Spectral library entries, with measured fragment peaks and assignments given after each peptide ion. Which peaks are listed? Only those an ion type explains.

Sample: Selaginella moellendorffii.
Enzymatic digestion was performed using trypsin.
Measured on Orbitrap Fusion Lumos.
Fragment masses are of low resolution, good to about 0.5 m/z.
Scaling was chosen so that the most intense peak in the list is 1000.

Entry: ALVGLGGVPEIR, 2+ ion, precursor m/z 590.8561
341.33: 67 b4+,
426.38: 189 a5+,
454.41: 434 b5+,
455.42: 119 b5+ isotope,
499.00: 414 y10++,
511.45: 174 b6+,
512.41: 71 b6+ isotope,
514.40: 798 y4+,
515.48: 228 y4+ isotope,
550.53: 46 b7-H2O+,
568.57: 115 b7+,
582.19: 522 parent-H2O++,
613.64: 99 y5+,
649.47: 158 b8-H2O+,
650.53: 50 b8-H2O+ isotope,
667.59: 674 b8+,
668.61: 214 b8+ isotope,
670.59: 388 y6+,
671.70: 136 y6+ isotope,
727.56: 1000 y7+,
728.58: 353 y7+ isotope,
840.76: 101 y8+,
841.79: 52 y8+ isotope,
897.75: 343 y9+,
898.69: 173 y9+ isotope
Confidence in the match: 99%

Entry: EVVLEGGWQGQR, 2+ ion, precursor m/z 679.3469
229.19: 88 b2+,
310.30: 83 b3-H2O+,
342.28: 81 y3-H2O+,
360.34: 111 y3+,
488.30: 283 y4+,
552.47: 96 b5-H2O+,
565.44: 170 y10++,
570.48: 317 b5+,
627.42: 102 b6+,
666.38: 306 b7-H2O+,
670.71: 774 parent-H2O++,
731.50: 242 y6+,
788.52: 1000 y7+,
789.56: 432 y7+ isotope,
870.64: 119 b8+,
917.58: 606 y8+,
918.67: 263 y8+ isotope,
998.65: 195 b9+,
999.63: 79 b9+ isotope,
1030.73: 433 y9+,
1031.73: 130 y9+ isotope,
1129.73: 180 y10+
Confidence in the match: 99%

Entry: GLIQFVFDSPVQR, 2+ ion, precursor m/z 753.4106
499.43: 734 y4+,
500.38: 323 y4+ isotope,
559.38: 209 b5+,
586.51: 639 y5+,
587.69: 182 y5+ isotope,
640.53: 168 b6-H2O+,
658.52: 589 b6+,
701.52: 463 y6+,
702.49: 197 y6+ isotope,
744.32: 604 parent-H2O++,
805.50: 504 b7+,
830.63: 191 y7-H2O+,
848.61: 1000 y7+,
849.66: 553 y7+ isotope,
920.81: 372 b8+,
947.75: 364 y8+,
1007.76: 549 b9+,
1008.80: 269 b9+ isotope,
1094.85: 403 y9+,
1095.82: 254 y9+ isotope,
1222.85: 139 y10+,
1332.01: 146 b12+
Confidence in the match: 99%